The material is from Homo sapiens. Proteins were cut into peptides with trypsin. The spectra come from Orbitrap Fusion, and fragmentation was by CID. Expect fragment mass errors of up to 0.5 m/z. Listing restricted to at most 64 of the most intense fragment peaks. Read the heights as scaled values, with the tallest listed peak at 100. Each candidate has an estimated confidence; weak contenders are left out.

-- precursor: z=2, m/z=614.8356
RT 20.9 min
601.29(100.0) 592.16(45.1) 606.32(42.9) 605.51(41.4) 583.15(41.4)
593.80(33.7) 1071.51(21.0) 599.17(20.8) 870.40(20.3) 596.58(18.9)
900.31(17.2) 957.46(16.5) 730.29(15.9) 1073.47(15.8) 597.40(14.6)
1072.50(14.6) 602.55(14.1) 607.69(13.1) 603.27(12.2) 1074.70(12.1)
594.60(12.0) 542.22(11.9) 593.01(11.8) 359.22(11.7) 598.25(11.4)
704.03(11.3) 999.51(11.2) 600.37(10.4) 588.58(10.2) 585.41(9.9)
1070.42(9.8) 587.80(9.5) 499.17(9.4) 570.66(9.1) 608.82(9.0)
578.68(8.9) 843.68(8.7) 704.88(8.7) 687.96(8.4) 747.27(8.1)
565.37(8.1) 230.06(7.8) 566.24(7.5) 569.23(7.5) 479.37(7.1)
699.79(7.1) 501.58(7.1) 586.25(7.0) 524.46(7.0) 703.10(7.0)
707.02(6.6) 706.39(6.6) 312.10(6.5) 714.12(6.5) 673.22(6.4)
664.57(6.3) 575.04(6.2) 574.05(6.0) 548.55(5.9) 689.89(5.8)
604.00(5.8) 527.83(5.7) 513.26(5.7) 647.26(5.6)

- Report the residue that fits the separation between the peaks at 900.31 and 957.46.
  The gap is 57.15, which matches glycine (G), residue mass 57.02.

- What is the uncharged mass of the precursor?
  1227.657 Da, i.e. (m/z − 1.00728) × 2.

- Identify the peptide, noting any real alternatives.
  (tmt)-EGWQK(ac)GPR
Assignment confidence: high, 99%

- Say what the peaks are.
  y3-NH3 312.10, b1 359.22, y4 499.17, parent-H2O^2 605.51, b4 730.29, y7 870.40, b5 900.31, b6 957.46

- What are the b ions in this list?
  b1, b4, b5 and b6.

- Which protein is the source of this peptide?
  DAZ-associated protein 1 (DAZAP1, Q96EP5), residues 99 to 106.

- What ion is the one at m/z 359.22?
  Peak at m/z 359.22, assigned b1: the first residue (E), charge 1+.

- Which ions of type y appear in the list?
  y4 and y7.